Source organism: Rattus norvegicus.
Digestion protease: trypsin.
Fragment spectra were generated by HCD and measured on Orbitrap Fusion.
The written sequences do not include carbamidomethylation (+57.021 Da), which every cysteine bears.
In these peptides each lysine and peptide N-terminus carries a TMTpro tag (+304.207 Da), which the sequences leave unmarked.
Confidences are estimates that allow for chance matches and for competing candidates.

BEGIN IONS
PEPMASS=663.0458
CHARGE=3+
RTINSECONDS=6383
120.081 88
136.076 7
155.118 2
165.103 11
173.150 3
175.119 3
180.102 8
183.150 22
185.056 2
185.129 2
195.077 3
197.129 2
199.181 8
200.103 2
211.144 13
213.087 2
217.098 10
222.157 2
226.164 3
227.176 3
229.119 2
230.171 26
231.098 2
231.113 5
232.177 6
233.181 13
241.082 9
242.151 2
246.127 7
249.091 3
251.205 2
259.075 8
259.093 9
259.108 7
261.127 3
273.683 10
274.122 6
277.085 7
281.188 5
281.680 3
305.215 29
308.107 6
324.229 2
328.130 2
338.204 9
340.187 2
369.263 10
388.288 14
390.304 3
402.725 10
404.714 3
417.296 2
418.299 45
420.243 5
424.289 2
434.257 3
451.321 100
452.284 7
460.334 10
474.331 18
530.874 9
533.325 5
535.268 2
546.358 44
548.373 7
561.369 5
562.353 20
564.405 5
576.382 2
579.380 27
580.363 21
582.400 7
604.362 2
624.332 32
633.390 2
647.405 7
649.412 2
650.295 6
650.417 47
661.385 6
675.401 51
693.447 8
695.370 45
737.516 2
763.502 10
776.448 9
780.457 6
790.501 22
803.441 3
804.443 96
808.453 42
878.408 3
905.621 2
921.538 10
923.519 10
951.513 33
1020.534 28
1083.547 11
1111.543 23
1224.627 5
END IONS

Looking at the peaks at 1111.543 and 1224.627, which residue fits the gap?
The difference is 113.084, which corresponds to leucine or isoleucine (L/I), residue mass 113.084.

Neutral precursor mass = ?
A neutral mass of 1986.116 Da follows from (m/z − 1.00728) × 3.

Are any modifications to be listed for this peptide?
No, nothing to report.

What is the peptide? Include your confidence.
LQEEFCLIAQK [firm]

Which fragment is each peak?
* 451.32 = y1+
* 226.16 = y1++
* 579.38 = y2+
* 650.42 = y3+
* 763.50 = y4+
* 418.30 = b1+
* 546.36 = b2+
* 675.40 = b3+
* 804.44 = b4+
* 951.51 = b5+
* 1111.54 = b6+
* 1224.63 = b7+
* 561.37 = y2-H2O+
* 562.35 = y2-NH3+
* 281.68 = y2-NH3++
* 633.39 = y3-NH3+
* 390.30 = a1+
* 647.41 = a3+
* 776.45 = a4+
* 923.52 = a5+
* 1083.55 = a6+
* 185.13 = internal IA
* 199.18 = internal LI-CO
* 200.10 = internal AQ
* 227.18 = internal LI
* 231.10 = internal EE-CO
* 241.08 = internal EE-H2O
* 246.13 = internal CL-CO
* 259.09 = internal EE
* 274.12 = internal CL
* 308.11 = internal FC
* 120.08 = immonium F
* 305.22 = whole tag

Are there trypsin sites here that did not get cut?
No.

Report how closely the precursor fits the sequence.
Calc. m/z 663.0441, error +2.5 ppm.